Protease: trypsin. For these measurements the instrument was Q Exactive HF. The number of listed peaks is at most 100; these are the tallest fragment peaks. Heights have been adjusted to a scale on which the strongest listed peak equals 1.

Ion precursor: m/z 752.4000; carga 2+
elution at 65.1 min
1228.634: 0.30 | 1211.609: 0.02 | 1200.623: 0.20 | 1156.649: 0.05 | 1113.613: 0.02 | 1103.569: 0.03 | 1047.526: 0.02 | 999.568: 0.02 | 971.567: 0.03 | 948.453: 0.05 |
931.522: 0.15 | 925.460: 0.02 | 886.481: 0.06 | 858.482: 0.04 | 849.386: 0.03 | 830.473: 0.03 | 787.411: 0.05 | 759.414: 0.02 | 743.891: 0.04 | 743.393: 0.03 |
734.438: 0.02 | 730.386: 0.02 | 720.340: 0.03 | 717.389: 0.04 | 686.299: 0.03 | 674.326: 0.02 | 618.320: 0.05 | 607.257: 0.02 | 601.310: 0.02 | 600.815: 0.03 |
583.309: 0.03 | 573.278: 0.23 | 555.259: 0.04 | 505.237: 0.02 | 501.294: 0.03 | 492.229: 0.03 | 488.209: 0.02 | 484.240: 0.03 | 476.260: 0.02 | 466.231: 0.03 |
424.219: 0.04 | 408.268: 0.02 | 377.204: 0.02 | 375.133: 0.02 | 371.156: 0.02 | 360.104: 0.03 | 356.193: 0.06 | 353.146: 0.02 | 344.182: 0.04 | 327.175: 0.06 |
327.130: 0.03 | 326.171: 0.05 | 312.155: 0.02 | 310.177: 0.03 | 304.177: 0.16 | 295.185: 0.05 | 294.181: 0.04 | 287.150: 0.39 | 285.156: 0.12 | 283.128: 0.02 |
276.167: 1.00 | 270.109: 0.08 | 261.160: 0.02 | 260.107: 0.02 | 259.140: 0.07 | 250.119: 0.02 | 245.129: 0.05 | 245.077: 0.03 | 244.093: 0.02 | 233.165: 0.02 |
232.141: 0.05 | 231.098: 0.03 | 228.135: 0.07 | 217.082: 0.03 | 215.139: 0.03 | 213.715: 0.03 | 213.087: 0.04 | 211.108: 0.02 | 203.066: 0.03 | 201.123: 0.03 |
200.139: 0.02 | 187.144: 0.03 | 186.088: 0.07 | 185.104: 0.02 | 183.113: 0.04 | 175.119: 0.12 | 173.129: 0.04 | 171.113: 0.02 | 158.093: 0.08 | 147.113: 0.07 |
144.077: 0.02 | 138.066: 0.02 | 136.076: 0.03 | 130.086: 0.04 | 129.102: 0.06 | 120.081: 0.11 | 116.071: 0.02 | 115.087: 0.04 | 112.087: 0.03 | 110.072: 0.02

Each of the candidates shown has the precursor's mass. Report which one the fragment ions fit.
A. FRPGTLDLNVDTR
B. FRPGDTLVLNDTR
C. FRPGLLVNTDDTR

The peptide is FRPGDTLVLNDTR (B). The b and y ion matches total 10 for A, 18 for B and 9 for C.

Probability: 0.99
Peak identities:
mz,ion
112.087,immonium R-NH3
120.081,immonium F
158.093,y1-NH3
175.119,y1
187.144,int TL-CO
200.139,int LN-CO
215.139,int TL
217.082,int DT
228.135,int LN
259.140,y2-NH3
270.109,int PGD
276.167,y2
287.150,b2-NH3
304.177,b2
371.156,int PGDT
484.240,int PGDTL
488.209,y4-NH3
505.237,y4
573.278,b5
583.309,int PGDTLV
600.815,y11++
618.320,y5
674.326,b6
717.389,y6
743.393,precursor-H2O++
743.891,precursor-NH3++
759.414,a7
787.411,b7
830.473,y7
858.482,a8
886.481,b8
931.522,y8
971.567,a9
999.568,b9
1103.569,y10
1113.613,b10
1200.623,y11
1211.609,b11-NH3
1228.634,b11